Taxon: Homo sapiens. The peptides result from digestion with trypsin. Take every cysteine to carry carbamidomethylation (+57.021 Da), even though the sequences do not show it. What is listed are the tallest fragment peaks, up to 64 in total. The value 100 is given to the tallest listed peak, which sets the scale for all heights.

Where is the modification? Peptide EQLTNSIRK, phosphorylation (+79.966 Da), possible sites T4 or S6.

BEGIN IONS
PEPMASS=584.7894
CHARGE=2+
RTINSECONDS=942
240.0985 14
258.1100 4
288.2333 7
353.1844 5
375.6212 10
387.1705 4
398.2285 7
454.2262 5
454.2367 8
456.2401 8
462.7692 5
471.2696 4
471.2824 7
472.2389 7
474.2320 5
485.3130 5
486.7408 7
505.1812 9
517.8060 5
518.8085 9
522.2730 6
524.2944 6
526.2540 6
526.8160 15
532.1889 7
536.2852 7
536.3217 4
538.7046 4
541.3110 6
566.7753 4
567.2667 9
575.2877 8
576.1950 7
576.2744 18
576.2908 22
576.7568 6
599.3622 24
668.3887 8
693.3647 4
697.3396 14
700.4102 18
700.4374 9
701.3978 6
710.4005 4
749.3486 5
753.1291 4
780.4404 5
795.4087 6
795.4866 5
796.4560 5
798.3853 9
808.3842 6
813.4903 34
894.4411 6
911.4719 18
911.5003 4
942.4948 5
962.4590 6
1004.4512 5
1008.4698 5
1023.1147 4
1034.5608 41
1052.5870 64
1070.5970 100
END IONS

The site is S6: EQLTNS(+79.97)IRK. The modification must be on S6, not on T4, to fit b4 at 472.2389 and y5 at 697.3396.

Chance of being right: 99%
Peaks accounted for:
ion	m/z
y7-H3PO4	813.49
y5-H3PO4	599.36
y6-H3PO4	700.41
y7	911.47
p-NH3++	576.27
b2-H2O	240.10
y5	697.34
y6	798.39
y7++	456.24
y8-H3PO4++	471.28
b4	472.24
y7-NH3	894.44
b4-H2O	454.23
b3-H2O	353.18
y4-H3PO4	485.31
b8-H2O	1004.45
b2	258.11